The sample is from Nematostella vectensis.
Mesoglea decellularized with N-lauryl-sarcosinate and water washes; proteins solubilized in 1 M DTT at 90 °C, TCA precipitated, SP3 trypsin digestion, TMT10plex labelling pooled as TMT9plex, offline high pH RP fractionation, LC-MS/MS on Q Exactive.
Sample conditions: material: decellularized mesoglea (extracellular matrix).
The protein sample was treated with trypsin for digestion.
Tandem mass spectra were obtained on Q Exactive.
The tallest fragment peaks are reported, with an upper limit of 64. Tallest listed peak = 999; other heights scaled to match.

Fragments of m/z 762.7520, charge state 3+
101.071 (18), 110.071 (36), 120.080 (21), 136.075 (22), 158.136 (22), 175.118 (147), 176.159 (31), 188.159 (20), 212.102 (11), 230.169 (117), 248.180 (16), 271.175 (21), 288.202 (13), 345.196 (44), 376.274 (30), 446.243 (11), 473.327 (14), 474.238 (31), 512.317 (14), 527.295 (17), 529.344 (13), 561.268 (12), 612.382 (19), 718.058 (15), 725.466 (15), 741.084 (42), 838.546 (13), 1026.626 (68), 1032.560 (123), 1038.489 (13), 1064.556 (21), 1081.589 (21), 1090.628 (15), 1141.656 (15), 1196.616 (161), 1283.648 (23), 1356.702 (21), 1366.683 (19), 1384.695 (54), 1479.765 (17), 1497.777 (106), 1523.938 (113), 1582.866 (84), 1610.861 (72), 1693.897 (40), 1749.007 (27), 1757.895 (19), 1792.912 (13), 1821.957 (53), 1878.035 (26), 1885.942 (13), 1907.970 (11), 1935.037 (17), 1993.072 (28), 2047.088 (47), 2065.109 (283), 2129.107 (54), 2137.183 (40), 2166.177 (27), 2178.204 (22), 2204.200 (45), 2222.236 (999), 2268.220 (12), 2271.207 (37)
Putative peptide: (+229.16)-DESYK(+229.16)DSTLIM(+15.99)QLLR
ID confidence: 0.99
PTMs: a TMT 6/10/11-plex tag on the N-terminus, a TMT 6/10/11-plex tag on K5 and oxidation on M11; Backbone bonds with an ion: 13 of 14; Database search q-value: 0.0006; Source protein: 14-3-3 domain-containing protein (NEMVEDRAFT_v1g165473, A7S252); Residues: 216-230; Residues the ladder does not order: Y4-K5
Peak annotations: imm(Q) at 101.07 | imm(Y) at 136.08 | y1+ at 175.12 | whole tag at 230.17 | y2-NH3+ at 271.18 | y2+ at 288.20 | b1+ at 345.20 | a2+ at 446.24 | b2+ at 474.24 | y4-NH3+ at 512.32 | y4+ at 529.34 | b3+ at 561.27 | y5-CH4SO+ at 612.38 | y6-CH4SO+ at 725.47 | y7-CH4SO+ at 838.55 | y9-CH4SO+ at 1026.63 | b5-NH3+ at 1064.56 | b5+ at 1081.59 | y9+ at 1090.63 | y10-CH4SO+ at 1141.66 | b6+ at 1196.62 | b7+ at 1283.65 | a8+ at 1356.70 | b8-H2O+ at 1366.68 | b8+ at 1384.70 | b9-H2O+ at 1479.77 | b9+ at 1497.78 | a10+ at 1582.87 | b10+ at 1610.86 | b11-CH4SO+ at 1693.90 | y13-CH4SO+ at 1749.01 | b11+ at 1757.90 | b12-CH4SO+ at 1821.96 | y14-CH4SO+ at 1878.04 | b12+ at 1885.94 | b13-CH4SO+ at 1935.04